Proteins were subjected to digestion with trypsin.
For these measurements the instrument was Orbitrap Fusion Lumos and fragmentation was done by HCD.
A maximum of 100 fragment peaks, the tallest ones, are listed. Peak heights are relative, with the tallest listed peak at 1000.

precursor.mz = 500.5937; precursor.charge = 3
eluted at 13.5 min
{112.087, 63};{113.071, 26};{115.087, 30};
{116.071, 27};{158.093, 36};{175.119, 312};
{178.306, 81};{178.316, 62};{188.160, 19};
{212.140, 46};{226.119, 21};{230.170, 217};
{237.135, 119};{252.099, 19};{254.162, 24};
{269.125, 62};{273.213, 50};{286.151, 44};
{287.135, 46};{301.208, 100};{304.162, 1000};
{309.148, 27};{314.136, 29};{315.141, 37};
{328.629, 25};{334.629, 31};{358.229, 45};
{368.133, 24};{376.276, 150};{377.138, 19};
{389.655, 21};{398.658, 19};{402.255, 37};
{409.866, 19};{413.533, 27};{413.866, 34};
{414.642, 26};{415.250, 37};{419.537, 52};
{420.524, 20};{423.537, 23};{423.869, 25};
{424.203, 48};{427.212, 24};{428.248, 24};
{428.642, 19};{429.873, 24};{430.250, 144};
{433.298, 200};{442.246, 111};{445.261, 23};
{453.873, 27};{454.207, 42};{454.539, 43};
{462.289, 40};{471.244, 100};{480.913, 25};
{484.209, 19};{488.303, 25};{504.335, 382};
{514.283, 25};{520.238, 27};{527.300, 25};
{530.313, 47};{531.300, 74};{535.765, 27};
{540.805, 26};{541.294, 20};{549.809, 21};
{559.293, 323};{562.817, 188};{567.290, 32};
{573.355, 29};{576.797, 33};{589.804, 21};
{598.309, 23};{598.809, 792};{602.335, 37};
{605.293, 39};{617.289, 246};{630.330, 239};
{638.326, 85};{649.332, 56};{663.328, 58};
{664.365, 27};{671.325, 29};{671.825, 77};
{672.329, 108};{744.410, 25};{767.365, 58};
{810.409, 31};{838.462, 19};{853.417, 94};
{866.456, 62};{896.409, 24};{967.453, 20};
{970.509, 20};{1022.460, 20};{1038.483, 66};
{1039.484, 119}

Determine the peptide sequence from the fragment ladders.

The precursor m/z of 500.5937 at charge 3+ translates to a neutral mass of 1498.759 Da.

y series (read from the C-terminus; start 19.018, water plus a proton):
y1 175.119: +156.101 = R
y2 304.162: +129.043 = E
y4 520.238: +216.076 = a gap that could be D + T, or E + S
y5 617.289: +97.051 = P
How far from the last y ion to MH+? 882.48 = a gap of unknown composition

b ladder (N-terminus first), start = proton (1.007):
b1 301.208: +300.201 = A with the terminal +229.16
b2 430.250: +129.042 = E
b3 559.293: +129.043 = E
b4 630.330: +71.037 = A

Across the two ladders, b 630.330 to the complement of y 617.289: 253.15 = a gap that could be P + R

The steps fix [+229.1629]-AEEA<gap 253.15>P<gap 216.076>ER, where a mass stands for residues that they leave open.

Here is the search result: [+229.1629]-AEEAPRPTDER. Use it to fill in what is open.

253.15 = PR (calculated 253.154)
216.076 = TD (calculated 216.075)
Calculated mass 1498.758 Da; observed 1498.759 Da.

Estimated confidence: very high
What each peak is: y2 at 304.162, b9++ at 598.809, b3 at 559.293, y1 at 175.119, y5 at 617.289, b4 at 630.330, whole tag at 230.170, b2 at 430.250, b6++ at 442.246, y8++ at 471.244, b1 at 301.208, y7-NH3 at 853.417, a3 at 531.300, R-NH3 immonium at 112.087, b6-NH3 at 866.456, b10++ at 663.328, a1 at 273.213, y2-NH3 at 287.135, y2-H2O at 286.151, a2 at 402.255, a4 at 602.335, y1-NH3 at 158.093, PRPTD internal at 567.290, PTD internal at 314.136, y9++ at 535.765, y4 at 520.238, y5++ at 309.148, y7-NH3++ at 427.212, PR internal at 254.162, b9-H2O++ at 589.804, b8++ at 541.294